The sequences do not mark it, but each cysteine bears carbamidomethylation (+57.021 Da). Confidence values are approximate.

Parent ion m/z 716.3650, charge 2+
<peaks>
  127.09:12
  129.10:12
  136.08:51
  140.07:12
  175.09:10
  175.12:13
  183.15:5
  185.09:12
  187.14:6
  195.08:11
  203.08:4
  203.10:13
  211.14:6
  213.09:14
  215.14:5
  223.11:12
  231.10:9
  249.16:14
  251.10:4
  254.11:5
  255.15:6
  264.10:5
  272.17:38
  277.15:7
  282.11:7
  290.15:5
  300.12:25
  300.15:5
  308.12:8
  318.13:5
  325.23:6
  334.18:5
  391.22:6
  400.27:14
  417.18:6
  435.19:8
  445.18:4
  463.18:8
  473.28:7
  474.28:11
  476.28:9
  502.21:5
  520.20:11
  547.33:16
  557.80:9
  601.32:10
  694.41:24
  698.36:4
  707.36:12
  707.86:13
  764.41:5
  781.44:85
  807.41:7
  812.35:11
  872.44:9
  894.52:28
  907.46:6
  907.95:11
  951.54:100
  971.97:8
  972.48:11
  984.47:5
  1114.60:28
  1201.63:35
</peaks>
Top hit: ETSYGLSFFKPR (99%)
Formula: C67H98N16O19 | Bonds covered: 10 of 11 | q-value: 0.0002 | Source protein: Sorting and assembly machinery component 50 homolog (SAMM50, Q9Y512) | Residues: 169-180 | Neutral mass: 1430.715 Da
Labelled peaks: imm Y (136.08); y1 (175.12); a2 (203.10); b2-18 (213.09); internal-SY-28 (223.11); b2 (231.10); internal-SY (251.10); y2-17 (255.15); y2 (272.17); b3-18 (300.12); internal-SYG (308.12); b3 (318.13); internal-YGL (334.18); y6^2 (391.22); y3 (400.27); b4-18 (463.18); y8^2 (476.28); b5-18 (520.20); y4 (547.33); y9^2 (557.80); y10^2 (601.32); y5 (694.41); precursor-18^2 (707.36); precursor-18^2+i (707.86); y6-17 (764.41); y6 (781.44); y7 (894.52); y8 (951.54); y9 (1114.60); y10 (1201.63)

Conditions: The sample originates from Homo sapiens. Sample details: material: retinal pigment epithelium, organelle-enriched fraction; clinical group: no AMD (Minnesota Grading System stage 1). Digest: trypsin. Spectra from Orbitrap Fusion Lumos.